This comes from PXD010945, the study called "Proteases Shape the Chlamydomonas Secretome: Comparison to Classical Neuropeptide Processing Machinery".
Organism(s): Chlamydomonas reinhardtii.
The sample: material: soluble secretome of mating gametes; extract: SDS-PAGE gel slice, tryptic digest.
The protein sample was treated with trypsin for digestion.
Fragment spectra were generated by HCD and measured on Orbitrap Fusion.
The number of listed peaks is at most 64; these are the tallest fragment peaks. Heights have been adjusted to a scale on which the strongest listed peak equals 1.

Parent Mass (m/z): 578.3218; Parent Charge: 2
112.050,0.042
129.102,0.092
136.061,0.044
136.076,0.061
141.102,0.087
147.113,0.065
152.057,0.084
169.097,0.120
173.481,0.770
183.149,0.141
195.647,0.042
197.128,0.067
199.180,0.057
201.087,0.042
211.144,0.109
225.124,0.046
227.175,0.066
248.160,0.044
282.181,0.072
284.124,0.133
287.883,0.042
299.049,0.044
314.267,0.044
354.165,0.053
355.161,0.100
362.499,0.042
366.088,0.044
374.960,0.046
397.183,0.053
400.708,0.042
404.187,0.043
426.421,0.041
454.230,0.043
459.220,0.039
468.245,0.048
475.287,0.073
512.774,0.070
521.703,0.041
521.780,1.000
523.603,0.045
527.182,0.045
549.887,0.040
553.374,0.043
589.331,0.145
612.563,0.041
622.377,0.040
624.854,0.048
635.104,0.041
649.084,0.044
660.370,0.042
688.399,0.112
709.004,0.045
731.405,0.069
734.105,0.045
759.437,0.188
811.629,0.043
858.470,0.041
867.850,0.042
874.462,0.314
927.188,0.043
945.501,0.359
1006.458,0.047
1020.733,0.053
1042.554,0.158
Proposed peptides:
1) LPADAVNLNTK [almost certain]
PTMs: none; Chemical formula: C50H86N14O17; Intensity explained: 56%; Backbone bonds with an ion: 9 of 10; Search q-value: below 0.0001; From protein: Amine oxidase domain-containing protein (CHLRE_12g560900v5, A0A2K3D5G7); Residues: 260-270; Taxon: Chlamydomonas reinhardtii; Measured neutral mass: 1154.629 Da; Order taken from the database: L8-N9
What each peak is:
112.050,0.042 "n/a"
129.102,0.092 "y1-H2O"
136.061,0.044 "n/a"
136.076,0.061 "n/a"
141.102,0.087 "internal-PA-CO"
147.113,0.065 "y1"
152.057,0.084 "n/a"
169.097,0.120 "internal-PA"
173.481,0.770 "n/a"
183.149,0.141 "a2"
195.647,0.042 "n/a"
197.128,0.067 "n/a"
199.180,0.057 "n/a"
201.087,0.042 "n/a"
211.144,0.109 "b2"
225.124,0.046 "n/a"
227.175,0.066 "n/a"
248.160,0.044 "y2"
282.181,0.072 "b3"
284.124,0.133 "internal-PAD"
287.883,0.042 "n/a"
299.049,0.044 "n/a"
314.267,0.044 "n/a"
354.165,0.053 "n/a"
355.161,0.100 "internal-PADA"
362.499,0.042 "n/a"
366.088,0.044 "n/a"
374.960,0.046 "n/a"
397.183,0.053 "n/a"
400.708,0.042 "n/a"
404.187,0.043 "n/a"
426.421,0.041 "n/a"
454.230,0.043 "internal-PADAV"
459.220,0.039 "n/a"
468.245,0.048 "b5"
475.287,0.073 "y4"
512.774,0.070 "y10-H2O^2+"
521.703,0.041 "n/a"
521.780,1.000 "y10^2+"
523.603,0.045 "n/a"
527.182,0.045 "n/a"
549.887,0.040 "n/a"
553.374,0.043 "n/a"
589.331,0.145 "y5"
612.563,0.041 "n/a"
622.377,0.040 "n/a"
624.854,0.048 "n/a"
635.104,0.041 "n/a"
649.084,0.044 "n/a"
660.370,0.042 "n/a"
688.399,0.112 "y6"
709.004,0.045 "n/a"
731.405,0.069 "n/a"
734.105,0.045 "n/a"
759.437,0.188 "y7"
811.629,0.043 "n/a"
858.470,0.041 "n/a"
867.850,0.042 "n/a"
874.462,0.314 "y8"
927.188,0.043 "n/a"
945.501,0.359 "y9"
1006.458,0.047 "n/a"
1020.733,0.053 "n/a"
1042.554,0.158 "y10"